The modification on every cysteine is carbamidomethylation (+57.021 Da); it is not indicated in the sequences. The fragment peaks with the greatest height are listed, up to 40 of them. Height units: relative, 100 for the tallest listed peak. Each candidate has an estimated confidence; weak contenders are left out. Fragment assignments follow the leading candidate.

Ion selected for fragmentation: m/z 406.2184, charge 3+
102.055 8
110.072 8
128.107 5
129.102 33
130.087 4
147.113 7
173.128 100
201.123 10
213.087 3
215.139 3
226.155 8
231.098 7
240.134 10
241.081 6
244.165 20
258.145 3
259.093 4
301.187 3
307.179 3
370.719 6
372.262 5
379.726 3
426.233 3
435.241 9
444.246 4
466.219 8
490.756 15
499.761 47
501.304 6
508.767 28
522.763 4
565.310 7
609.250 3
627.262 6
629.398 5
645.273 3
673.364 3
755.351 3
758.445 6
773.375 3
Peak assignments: 147.113: y1 | 244.165: y2 | 372.262: y3 | 501.304: y4 | 629.398: y5 | 758.445: y6 | 379.726: y6++ | 444.246: y7++ | 508.767: y8++ | 565.310: y9++ | 201.123: b2 | 129.102: y1-H2O | 130.087: y1-NH3 | 226.155: y2-H2O | 370.719: y6-H2O++ | 435.241: y7-H2O++ | 499.761: y8-H2O++ | 173.128: a2 | 231.098: internal-EE-CO | 240.134: internal-EK-H2O | 241.081: internal-EE-H2O | 258.145: internal-EK | 259.093: internal-EE | 102.055: Imm-E
What it could be:
- SIEEEKEKPK	99%
Modifications: none
Formula: C52H89N13O20
Precursor mass error: -1.1 ppm
Share of listed intensity explained: 82%
Cleavages seen: 9 of 9
Protein's organism: Mus musculus
Precursor neutral mass: 1215.633 Da
Stretches of unproven order: none

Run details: Sampled organism(s): Mus musculus. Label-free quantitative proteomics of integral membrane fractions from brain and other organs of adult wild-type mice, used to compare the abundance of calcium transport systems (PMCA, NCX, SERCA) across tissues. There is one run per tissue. Experimental condition: genotype: wild type; material: intestine; extract: integral membrane fraction (carbonate-extracted); time: adult. Proteins were subjected to digestion with trypsin.